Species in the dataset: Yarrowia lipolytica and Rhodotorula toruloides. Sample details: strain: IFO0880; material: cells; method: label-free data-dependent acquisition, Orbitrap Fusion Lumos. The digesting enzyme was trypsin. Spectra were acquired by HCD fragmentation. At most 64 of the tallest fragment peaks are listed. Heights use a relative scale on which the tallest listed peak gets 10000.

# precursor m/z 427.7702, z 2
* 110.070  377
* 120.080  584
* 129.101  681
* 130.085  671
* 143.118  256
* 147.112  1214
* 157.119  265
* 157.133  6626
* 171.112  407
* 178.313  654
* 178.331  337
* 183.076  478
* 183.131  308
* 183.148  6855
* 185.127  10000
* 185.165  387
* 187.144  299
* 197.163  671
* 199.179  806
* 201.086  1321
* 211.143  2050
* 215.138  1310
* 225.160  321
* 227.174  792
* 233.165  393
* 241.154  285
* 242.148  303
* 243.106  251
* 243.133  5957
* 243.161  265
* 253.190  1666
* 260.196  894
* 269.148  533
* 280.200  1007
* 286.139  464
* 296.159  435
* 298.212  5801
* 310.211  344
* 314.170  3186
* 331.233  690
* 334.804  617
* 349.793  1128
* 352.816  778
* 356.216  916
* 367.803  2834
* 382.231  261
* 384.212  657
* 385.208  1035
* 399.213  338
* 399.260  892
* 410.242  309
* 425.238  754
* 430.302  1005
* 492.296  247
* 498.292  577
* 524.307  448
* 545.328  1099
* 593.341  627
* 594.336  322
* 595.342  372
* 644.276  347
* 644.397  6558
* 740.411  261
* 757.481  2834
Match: PIVDVALK
Est. probability: 0.99
Calculated monoisotopic mass: 853.5273 Da; Matched intensity: 36%; Cleavages seen: 7 of 7; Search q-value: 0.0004; Stretches of unproven order: none
Fragment annotation:
129.101: y1-H2O
130.085: y1-NH3
147.112: y1
183.148: a2
211.143: b2
260.196: y2
286.139: internal DVA
310.211: b3
314.170: internal VDV
331.233: y3
385.208: internal VDVA
425.238: b4
430.302: y4
524.307: b5
545.328: y5
595.342: b6
644.397: y6
757.481: y7